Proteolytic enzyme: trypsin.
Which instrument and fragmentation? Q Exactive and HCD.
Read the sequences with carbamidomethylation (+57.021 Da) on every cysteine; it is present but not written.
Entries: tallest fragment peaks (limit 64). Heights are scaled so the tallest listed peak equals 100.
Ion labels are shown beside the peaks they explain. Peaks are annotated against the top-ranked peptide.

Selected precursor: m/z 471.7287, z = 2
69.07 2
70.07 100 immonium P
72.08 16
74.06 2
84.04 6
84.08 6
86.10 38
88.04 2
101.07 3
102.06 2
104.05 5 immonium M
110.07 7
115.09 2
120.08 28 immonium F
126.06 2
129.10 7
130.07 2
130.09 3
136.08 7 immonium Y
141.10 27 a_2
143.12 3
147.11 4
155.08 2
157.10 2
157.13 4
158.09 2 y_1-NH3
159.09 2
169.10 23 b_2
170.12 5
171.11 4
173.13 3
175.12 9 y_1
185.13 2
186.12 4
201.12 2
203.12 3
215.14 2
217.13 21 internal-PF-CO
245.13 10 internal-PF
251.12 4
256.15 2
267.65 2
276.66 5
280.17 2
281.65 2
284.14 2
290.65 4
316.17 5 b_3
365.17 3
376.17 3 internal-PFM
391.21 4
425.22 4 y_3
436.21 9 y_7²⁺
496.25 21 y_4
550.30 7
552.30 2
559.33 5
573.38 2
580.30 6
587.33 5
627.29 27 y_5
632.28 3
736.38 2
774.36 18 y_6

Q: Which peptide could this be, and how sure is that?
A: APFMASYR 0.99

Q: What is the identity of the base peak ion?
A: The signal at m/z 70.07 is annotated immonium P: the immonium ion of proline.